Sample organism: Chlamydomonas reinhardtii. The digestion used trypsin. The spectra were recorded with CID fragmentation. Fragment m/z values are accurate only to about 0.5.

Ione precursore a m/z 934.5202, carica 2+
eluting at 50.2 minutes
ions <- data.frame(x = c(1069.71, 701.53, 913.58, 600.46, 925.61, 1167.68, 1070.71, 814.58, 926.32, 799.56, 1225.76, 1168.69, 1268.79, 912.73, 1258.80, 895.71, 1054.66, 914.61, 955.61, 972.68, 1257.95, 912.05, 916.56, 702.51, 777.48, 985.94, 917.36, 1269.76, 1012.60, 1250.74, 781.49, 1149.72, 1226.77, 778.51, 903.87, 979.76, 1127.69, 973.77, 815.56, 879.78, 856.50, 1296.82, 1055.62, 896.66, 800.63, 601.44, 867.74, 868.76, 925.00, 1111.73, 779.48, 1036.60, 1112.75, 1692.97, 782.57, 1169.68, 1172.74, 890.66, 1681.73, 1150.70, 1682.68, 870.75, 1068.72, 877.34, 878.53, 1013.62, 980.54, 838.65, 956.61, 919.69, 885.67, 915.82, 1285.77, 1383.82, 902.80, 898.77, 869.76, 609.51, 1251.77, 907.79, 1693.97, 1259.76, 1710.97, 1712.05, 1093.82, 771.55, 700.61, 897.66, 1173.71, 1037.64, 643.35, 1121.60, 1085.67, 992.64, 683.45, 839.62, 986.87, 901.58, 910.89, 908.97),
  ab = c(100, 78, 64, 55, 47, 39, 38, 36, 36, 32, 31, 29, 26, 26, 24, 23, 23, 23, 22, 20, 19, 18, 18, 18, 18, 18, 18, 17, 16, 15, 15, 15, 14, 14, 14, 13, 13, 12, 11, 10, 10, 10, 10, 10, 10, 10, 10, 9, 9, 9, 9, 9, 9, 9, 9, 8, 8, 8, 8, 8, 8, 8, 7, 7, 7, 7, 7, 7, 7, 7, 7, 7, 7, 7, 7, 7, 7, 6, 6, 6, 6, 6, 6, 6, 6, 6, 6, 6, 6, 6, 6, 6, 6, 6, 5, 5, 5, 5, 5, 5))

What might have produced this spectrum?
LLEESAGVGVVITPDQIK
P(correct): 99%

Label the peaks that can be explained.
y5: 600.46
y5 13C: 601.44
b6: 643.35
y6: 701.53
y6 13C: 702.51
a8: 771.55
b8-H2O: 781.49
b8-H2O 13C: 782.57
b8: 799.56
b8 13C: 800.63
y7: 814.58
y7 13C: 815.56
b9-H2O: 838.65
b9: 856.50
y8: 913.58
y8 13C: 914.61
parent-H2O^2+: 925.61
b10: 955.61
b10 13C: 956.61
y9: 1012.60
y9 13C: 1013.62
b11-H2O: 1036.60
b11-H2O 13C: 1037.64
b11: 1054.66
b11 13C: 1055.62
y10: 1069.71
y10 13C: 1070.71
b12-H2O: 1149.72
b12: 1167.68
y12: 1225.76
y12 13C: 1226.77
b13-H2O: 1250.74
b13-H2O 13C: 1251.77
b13: 1268.79
b13 13C: 1269.76
y13: 1296.82
y14: 1383.82

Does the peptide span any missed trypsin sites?
No missed sites.

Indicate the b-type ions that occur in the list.
b6, b8, b9, b10, b11, b12 and b13.

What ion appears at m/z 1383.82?
m/z 1383.82, ion y14, the last 14 residues (SAGVGVVITPDQIK), charge 1+.

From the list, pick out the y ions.
y5, y6, y7, y8, y9, y10, y12, y13 and y14.